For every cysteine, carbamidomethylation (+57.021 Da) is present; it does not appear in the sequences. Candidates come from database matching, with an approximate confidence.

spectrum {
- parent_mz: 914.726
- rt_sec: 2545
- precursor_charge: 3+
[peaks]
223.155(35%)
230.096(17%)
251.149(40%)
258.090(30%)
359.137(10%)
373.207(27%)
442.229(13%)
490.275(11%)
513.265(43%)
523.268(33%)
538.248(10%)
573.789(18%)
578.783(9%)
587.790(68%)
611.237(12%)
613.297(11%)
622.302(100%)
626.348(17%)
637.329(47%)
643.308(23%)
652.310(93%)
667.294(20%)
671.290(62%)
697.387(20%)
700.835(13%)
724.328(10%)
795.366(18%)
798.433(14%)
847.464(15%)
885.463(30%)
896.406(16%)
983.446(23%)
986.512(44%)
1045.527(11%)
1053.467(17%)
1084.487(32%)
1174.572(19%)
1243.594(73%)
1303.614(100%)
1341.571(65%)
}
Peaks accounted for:
| m/z | ion |
|---|---|
| 622.302 | y12-H3PO4++ |
| 1303.614 | b11-H3PO4 |
| 652.310 | b11-H3PO4++ |
| 1243.594 | y12-H3PO4 |
| 587.790 | b10-H3PO4++ |
| 1341.571 | y12 |
| 671.290 | y12++ |
| 637.329 | b5 |
| 986.512 | y10-H3PO4 |
| 513.265 | y5-H3PO4 |
| 251.149 | b2 |
| 223.155 | a2 |
| 523.268 | b9-H3PO4++ |
| 1084.487 | y10 |
| 258.090 | PC internal |
| 885.463 | y9-H3PO4 |
| 373.207 | y3 |
| 983.446 | y9 |
| 697.387 | y7-H3PO4 |
| 1174.572 | b10-H3PO4 |
| 795.366 | y7 |
| 626.348 | y6-H3PO4 |
| 230.096 | PC-CO internal |
| 896.406 | y8 |
| 847.464 | b7 |
| 798.433 | y8-H3PO4 |
| 700.835 | b12-H3PO4++ |
| 442.229 | y4-H3PO4 |
| 611.237 | y5 |
| 1045.527 | b9-H3PO4 |
| 490.275 | b4-H2O |
| 359.137 | PCT internal |
| 724.328 | y6 |
Peptide: HIKEEPLS(ph)EEEPCTSTAIAS(ph)PEK, secure, 99%
PTMs: phosphorylation on S8 and phosphorylation on S20; Backbone bonds with an ion: 11 of 22; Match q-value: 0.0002; Protein: Nucleolar protein 58 (NOP58, Q9Y2X3); Location: 495-517; Neutral mass: 2741.156 Da; Order taken from the database: H1-I2, K3-E5, P6-L7, S8-E11, P12-C13, A19-S20, P21-K23

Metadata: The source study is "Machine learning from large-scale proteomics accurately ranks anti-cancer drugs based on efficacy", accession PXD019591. Sample from Homo sapiens. Experimental condition: material: cancer cell line. The protease here was trypsin. The data come from Q Exactive Plus.